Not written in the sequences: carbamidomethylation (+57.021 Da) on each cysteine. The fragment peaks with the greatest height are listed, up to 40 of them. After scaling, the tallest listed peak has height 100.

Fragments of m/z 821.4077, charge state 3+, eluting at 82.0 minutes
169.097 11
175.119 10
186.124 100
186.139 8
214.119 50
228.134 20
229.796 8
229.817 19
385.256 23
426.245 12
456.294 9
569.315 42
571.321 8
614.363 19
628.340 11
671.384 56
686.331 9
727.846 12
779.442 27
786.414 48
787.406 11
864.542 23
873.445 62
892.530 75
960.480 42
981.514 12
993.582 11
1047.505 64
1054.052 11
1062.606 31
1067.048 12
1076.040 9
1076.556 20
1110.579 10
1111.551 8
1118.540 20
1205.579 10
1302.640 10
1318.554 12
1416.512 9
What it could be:
- NVAQRPLITS(ph)PSASSSN(deam)GGTAPIR, 0.90
Mods: phosphorylation on S10 and deamidation on N17
Chemical formula: C99H169N32O39P
Theoretical neutral mass: 2461.1962 Da
Precursor mass error: +2.0 ppm
Share of listed intensity explained: 78%
Bond coverage: 17 of 23
Source protein: Mediator of RNA polymerase II transcription subunit 4 (mdt-4, Q23523)
Residues whose order the peaks leave open: N1-V2, A3-R5, P6-L7, G19-T20, P22-I23
Matched peaks: 186.124 a2, 892.530 b8, 1047.505 y11, 873.445 y9, 671.384 y7, 214.119 b2, 786.414 y8, 960.480 y10, 569.315 b5, 1062.606 b10-H3PO4, 779.442 b7, 385.256 y3, 864.542 a8, 1118.540 y12, 614.363 y6, 993.582 b9, 169.097 int. AP, 175.119 y1, 1302.640 y14, 1205.579 y13, 686.331 y15-H3PO4++, 456.294 y4

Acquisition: Biological source: Caenorhabditis elegans. Conditions of this sample: material: whole animals, neuronal proteins labelled by TurboID; genotype: pan-neuronal pkc-1(A160E) gain of function; pan-neuronal TurboID; time: young adult; extract: streptavidin-enriched proteins, phosphopeptides. Cleaved with trypsin. For these measurements the instrument was Q Exactive HF and fragmentation was done by HCD.